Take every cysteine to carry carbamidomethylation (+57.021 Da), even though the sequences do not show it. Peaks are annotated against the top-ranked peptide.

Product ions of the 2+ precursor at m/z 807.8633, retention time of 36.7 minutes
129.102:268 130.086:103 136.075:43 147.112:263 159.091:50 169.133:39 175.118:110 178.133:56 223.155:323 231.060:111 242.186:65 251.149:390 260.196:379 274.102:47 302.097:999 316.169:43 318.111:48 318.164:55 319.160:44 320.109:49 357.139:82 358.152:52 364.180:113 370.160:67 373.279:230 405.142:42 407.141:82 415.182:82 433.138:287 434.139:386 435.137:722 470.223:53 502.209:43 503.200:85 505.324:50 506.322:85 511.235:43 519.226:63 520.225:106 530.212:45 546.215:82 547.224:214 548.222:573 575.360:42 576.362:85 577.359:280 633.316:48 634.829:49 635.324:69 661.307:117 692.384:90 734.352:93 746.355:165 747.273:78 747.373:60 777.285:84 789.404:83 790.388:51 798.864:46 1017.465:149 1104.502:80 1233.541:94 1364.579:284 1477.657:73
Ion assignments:
m/z 175.118: y1
m/z 223.155: a2
m/z 251.149: b2
m/z 364.180: b3-H2O
m/z 511.235: b4
m/z 734.352: y6
m/z 798.864: precursor-H2O^2+
m/z 1017.465: y9
m/z 1104.502: y10
m/z 1233.541: y11
m/z 1364.579: y12
m/z 1477.657: y13
Interpretation: HLMESPAN[Deamidated]EMTPTR - 95%
Chemical formula: C66H107N19O24S2
Mass error: -3.5 ppm
Share of listed intensity explained: 20%
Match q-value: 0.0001

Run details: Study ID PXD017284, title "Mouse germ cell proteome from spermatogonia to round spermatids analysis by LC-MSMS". Sampled organism(s): Mus musculus. Sample details: material: male germ cells; fraction: fraction 1. The sample was digested using trypsin. Instrument = Q Exactive HF; fragmentation = HCD.